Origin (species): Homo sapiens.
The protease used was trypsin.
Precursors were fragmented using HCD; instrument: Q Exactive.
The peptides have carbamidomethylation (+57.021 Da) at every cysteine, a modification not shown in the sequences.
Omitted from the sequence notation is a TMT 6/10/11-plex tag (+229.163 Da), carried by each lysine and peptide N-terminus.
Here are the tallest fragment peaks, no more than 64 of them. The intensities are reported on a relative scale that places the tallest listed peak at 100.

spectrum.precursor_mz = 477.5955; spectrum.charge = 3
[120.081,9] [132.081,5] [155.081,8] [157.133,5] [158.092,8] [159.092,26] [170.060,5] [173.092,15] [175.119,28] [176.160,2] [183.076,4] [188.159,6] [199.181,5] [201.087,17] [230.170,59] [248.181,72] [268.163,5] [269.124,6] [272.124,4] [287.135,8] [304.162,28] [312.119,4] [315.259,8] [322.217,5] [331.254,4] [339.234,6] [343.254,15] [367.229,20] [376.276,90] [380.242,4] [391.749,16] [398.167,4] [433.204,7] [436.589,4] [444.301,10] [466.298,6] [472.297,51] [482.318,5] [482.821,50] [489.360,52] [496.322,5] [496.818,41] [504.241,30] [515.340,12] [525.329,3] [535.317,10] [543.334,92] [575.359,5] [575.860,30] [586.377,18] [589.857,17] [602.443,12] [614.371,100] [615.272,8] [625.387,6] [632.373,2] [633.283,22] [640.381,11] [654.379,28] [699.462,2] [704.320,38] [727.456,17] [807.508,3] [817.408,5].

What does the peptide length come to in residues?
11 amino acid residues.

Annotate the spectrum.
158.092: y1-17; 173.092: int EA-28; 175.119: y1; 183.076: int EA-18; 201.087: int EA; 230.170: cleaved tag; 272.124: int EAA; 287.135: y2-17; 304.162: y2; 315.259: a1; 343.254: b1; 433.204: y3; 444.301: a2; 472.297: b2; 504.241: y4; 515.340: a3; 543.334: b3; 586.377: a4; 614.371: b4; 615.272: y5-18; 633.283: y5; 699.462: a5; 704.320: y6; 727.456: b5; 817.408: y7

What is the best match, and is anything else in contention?
  LEAAIAEAEER [0.99]

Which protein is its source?
Keratin, type II cytoskeletal 7 (KRT7, P08729), residues 332 to 342.

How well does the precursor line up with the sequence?
m/z (calc) = 477.5945; error = +2.2 ppm.